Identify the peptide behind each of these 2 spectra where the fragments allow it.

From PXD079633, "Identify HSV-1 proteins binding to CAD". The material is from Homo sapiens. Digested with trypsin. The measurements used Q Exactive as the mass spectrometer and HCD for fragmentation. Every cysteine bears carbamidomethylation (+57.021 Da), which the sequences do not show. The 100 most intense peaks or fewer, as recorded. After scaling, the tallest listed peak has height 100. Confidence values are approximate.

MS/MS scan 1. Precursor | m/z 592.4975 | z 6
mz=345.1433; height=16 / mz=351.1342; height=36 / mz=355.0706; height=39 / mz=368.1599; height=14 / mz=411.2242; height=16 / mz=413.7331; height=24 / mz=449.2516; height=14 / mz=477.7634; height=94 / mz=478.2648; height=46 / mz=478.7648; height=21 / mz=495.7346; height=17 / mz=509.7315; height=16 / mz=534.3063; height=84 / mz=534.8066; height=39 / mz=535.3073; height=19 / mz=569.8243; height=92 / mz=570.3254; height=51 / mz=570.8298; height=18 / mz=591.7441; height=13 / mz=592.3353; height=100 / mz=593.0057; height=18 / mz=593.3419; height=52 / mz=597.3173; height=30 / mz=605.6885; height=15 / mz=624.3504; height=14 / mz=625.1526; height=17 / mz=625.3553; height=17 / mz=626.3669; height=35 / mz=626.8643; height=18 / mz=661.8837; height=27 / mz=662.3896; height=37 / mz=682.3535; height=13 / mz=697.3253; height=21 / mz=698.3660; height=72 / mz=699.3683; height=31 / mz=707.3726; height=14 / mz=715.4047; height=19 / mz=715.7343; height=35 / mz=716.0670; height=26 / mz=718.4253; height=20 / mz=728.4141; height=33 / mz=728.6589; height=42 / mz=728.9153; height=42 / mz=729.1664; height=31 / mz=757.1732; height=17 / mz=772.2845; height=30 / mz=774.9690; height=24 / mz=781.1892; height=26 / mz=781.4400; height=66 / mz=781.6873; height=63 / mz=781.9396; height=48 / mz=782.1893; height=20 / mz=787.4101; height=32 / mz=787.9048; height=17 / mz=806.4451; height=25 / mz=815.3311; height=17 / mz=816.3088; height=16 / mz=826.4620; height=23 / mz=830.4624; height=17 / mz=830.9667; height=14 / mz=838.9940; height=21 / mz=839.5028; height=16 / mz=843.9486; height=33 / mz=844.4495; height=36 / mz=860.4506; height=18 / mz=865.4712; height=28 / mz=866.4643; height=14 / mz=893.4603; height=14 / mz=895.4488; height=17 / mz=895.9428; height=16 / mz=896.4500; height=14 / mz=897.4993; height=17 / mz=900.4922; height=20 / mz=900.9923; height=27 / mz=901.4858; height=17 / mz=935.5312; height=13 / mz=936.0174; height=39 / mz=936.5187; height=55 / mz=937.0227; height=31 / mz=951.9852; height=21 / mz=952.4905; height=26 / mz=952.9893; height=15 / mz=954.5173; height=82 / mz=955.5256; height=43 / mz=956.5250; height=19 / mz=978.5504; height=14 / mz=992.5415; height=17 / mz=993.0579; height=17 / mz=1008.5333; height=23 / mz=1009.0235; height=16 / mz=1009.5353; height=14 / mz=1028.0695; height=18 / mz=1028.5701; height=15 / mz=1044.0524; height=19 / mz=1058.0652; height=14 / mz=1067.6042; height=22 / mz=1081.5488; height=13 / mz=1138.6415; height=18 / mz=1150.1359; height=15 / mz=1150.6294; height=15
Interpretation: VLSEPNPRPVFGICLGHQLLALAIGAKTYKMR, 99%
Precursor error: -1.8 ppm
Backbone bonds with an ion: 13 of 31
Neutral mass: 3548.941 Da
Peak annotations: 597.3173 (y4), 698.3660 (y5), 826.4620 (y6), 413.7331 (y6^2), 897.4993 (y7), 449.2516 (y7^2), 954.5173 (y8), 477.7634 (y8^2), 1067.6042 (y9), 534.3063 (y9^2), 1138.6415 (y10), 569.8243 (y10^2), 626.3669 (y11^2), 661.8837 (y12^2), 718.4253 (y13^2), 774.9690 (y14^2), 838.9940 (y15^2), 715.4047 (y19^3), 1058.0652 (b19^2), 1150.1359 (b21^2), 936.5187 (y8-H2O), 411.2242 (b4-H2O), 860.4506 (b16-NH3^2), 478.2648 (y8^2+i), 478.7648 (y8^2+2i), 534.8066 (y9^2+i), 535.3073 (y9^2+2i), 570.3254 (y10^2+i), 570.8298 (y10^2+2i), 626.8643 (y11^2+i), 662.3896 (y12^2+i), 699.3683 (y5+i), 715.7343 (y19^3+i), 716.0670 (y19^3+2i), 839.5028 (y15^2+i), 955.5256 (y8+i), 956.5250 (y8+2i), 1150.6294 (b21^2+i)

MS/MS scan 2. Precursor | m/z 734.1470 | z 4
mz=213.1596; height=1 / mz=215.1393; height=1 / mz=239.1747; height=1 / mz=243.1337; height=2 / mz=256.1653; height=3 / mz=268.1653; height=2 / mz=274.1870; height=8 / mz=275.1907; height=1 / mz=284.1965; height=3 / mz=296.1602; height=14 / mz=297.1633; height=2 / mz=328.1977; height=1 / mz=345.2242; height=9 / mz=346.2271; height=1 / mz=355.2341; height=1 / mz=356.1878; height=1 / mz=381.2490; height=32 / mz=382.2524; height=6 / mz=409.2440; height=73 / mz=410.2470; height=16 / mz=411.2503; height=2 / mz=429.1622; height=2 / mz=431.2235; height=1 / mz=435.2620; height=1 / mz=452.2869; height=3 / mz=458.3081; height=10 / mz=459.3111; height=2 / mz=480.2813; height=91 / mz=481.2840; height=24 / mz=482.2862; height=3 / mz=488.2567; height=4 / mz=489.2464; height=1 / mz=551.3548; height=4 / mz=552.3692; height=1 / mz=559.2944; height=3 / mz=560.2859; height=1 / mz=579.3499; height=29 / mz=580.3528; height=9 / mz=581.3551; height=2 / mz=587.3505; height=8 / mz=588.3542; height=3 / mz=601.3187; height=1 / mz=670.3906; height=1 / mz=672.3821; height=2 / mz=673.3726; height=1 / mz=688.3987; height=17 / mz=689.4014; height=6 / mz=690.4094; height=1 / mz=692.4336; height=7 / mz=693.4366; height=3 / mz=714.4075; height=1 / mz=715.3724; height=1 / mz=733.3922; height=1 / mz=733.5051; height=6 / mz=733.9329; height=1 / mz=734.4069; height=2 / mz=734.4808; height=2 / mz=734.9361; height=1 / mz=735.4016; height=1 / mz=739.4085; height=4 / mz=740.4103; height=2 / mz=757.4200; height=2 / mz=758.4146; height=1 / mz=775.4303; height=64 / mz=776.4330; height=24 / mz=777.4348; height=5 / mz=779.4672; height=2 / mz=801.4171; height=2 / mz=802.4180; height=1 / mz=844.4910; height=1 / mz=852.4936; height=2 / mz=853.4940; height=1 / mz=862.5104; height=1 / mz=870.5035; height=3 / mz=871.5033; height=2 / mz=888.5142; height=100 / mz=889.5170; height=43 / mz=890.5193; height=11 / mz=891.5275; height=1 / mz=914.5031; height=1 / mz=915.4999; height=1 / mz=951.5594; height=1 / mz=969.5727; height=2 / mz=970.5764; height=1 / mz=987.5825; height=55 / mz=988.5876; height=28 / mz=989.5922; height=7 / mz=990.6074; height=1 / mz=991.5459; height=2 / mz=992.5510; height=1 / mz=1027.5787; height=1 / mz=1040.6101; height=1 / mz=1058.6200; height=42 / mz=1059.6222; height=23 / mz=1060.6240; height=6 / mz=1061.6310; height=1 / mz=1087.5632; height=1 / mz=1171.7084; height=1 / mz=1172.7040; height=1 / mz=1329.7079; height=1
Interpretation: VGAGAPVYMAAVLEYLTAEILELAGNAAR, 60%
Neutral mass: 2932.559 Da
Peak annotations: 488.2567 (y5), 559.2944 (y6), 672.3821 (y7), 801.4171 (y8), 914.5031 (y9), 1027.5787 (y10), 356.1878 (b5), 715.3724 (b8), 1087.5632 (b12), 328.1977 (a5), 802.4180 (y8+i), 915.4999 (y9+i)